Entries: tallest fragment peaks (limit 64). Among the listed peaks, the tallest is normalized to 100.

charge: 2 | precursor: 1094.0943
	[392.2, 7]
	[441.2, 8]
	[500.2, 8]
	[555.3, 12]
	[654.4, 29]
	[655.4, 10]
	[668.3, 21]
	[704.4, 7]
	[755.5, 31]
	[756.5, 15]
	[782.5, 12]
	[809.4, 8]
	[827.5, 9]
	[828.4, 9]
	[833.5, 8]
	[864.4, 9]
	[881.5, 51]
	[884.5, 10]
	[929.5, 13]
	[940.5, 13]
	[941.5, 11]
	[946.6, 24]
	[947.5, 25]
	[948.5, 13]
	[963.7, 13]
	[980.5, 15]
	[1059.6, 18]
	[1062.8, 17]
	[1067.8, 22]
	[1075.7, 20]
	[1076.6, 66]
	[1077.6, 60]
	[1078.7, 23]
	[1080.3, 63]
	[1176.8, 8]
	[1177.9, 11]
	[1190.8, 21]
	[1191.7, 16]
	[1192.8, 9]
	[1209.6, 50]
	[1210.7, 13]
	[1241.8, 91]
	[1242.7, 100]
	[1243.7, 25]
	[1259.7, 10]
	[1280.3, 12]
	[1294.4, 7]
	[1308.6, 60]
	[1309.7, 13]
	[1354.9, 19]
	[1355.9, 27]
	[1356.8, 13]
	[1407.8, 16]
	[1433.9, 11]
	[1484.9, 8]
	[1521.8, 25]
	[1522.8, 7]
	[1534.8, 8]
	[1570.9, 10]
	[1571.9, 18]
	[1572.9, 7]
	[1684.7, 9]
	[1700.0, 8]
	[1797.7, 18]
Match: ELFVQSEIFPLETPAFAIK[+8.0142] (prob. 0.99)
PTMs: a heavy SILAC label on K19
Chemical formula: C99[13C]6H159N19[15N]2O29
Monoisotopic mass: 2186.1755 Da
Bond coverage: 8 of 18
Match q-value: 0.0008
From protein: GMP synthase [glutamine-hydrolyzing] (GMPS, P49915)
Location: 47-65
Measured neutral mass: 2186.174 Da
Fragment assignments: y(6) = 654.4, y(6) isotope = 655.4, b(6) = 704.4, y(7) = 755.5, y(7) isotope = 756.5, b(7) = 833.5, y(8) = 884.5, b(8)-NH3 = 929.5, b(8) = 946.6, b(9)-NH3 or y(10)-H2O = 1076.6, b(10) = 1190.8, b(10) isotope = 1191.7, y(11) = 1241.8, y(12) = 1354.9, y(14) = 1570.9

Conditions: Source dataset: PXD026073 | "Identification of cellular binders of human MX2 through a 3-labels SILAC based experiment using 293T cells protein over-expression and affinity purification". Source organism: Homo sapiens. Digestion: trypsin. Data were collected on LTQ Orbitrap Velos. Low-resolution MS/MS; allow 0.5 m/z on fragment masses.